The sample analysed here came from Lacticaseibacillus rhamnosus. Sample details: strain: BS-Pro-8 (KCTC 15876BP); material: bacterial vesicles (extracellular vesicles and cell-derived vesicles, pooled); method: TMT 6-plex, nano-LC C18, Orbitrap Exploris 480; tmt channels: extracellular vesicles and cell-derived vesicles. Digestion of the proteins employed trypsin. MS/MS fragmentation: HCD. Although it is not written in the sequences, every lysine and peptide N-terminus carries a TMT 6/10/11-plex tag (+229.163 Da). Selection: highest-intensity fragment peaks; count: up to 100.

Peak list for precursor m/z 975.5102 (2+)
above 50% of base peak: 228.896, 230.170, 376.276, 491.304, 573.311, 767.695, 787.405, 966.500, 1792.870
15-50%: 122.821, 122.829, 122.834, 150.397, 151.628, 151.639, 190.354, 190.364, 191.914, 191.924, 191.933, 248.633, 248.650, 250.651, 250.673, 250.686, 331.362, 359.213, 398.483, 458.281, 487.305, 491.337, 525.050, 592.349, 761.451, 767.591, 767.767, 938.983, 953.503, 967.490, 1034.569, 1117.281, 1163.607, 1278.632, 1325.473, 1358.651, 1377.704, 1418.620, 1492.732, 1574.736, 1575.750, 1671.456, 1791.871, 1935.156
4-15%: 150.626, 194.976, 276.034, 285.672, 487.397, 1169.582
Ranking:
  EVDVDEGGNTLTDK (confident, 99%)
Formula: C76[13C]8H138N18[15N]2O32
Calculated mass: 1948.9995 Da
Precursor error: +3.2 ppm
Intensity explained: 43%
Bonds covered: 9 of 13
Precursor neutral mass: 1949.006 Da
Order not shown by the fragments: G7-L11
Labelled peaks:
376.276	y1
230.170	tag ion
573.311	b3
491.304	y2
787.405	b5
966.500	prec-H2O++
1575.750	b13 iso1
1163.607	y9
592.349	y3
1574.736	b13
458.281	b2
359.213	b1
1278.632	y10
1034.569	y8
1492.732	y12
1358.651	b11
1377.704	y11